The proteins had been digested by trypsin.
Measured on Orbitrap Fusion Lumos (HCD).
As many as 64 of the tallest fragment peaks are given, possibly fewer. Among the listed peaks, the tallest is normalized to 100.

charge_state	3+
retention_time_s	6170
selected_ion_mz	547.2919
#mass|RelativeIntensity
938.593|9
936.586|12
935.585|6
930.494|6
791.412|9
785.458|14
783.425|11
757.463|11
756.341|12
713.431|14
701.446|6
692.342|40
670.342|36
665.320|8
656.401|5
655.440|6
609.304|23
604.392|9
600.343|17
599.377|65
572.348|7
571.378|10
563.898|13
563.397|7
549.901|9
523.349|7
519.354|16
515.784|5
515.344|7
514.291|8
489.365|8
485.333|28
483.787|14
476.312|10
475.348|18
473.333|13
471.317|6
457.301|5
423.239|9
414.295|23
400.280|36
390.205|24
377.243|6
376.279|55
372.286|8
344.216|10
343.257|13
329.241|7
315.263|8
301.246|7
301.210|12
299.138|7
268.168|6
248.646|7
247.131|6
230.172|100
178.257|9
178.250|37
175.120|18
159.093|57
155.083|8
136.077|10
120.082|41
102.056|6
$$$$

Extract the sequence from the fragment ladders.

For the precursor at m/z 547.2919 in charge state 3+, the neutral mass is 1638.854 Da.

y series, C-terminal residue first, counted from water plus a proton (19.018):
y1 175.120: +156.102 = R
y3 423.239: +248.119 = a gap, perhaps F + T
y? 609.304: +186.065 = a gap, perhaps W, or A + D, or E + G
y? 756.341: +147.037 = M(+15.99)
From the last y ion to the intact peptide (MH+): 883.52 = a stretch of undetermined residues

The b series goes from the N-terminus, and its starting value is a proton (1.007):
b1 301.210: +300.203 = A with the terminal +229.16
b2 414.295: +113.085 = L/I
b3 485.333: +71.038 = A
b4 599.377: +114.044 = N
b5 785.458: +186.081 = W

Between the cleavages of b 785.458 and y 756.341, by the precursor mass: 99.07 = V

Together the steps give [TMT6plex]-ALANWVM[Oxidation][186.065 Da][248.119 Da]R, with each open stretch written as its mass. Any L could be I.

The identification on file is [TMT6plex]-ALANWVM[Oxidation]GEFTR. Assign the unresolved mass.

Gap 186.065 -> GE (186.064)
Gap 248.119 -> FT (248.116)
Whole peptide: calculated 1638.839 Da, measured 1638.854.

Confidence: 0.99
Fragment assignments:
| m/z | ion |
|---|---|
| 175.120 | y1 |
| 423.239 | y3 |
| 609.304 | y5 |
| 756.341 | y6 |
| 301.210 | b1 |
| 414.295 | b2 |
| 485.333 | b3 |
| 599.377 | b4 |
| 785.458 | b5 |
| 692.342 | y6-CH4SO |
| 791.412 | y7-CH4SO |
| 571.378 | a4 |
| 757.463 | a5 |
| 102.056 | imm(E) |
| 120.082 | imm(F) |
| 159.093 | imm(W) |
| 230.172 | whole tag |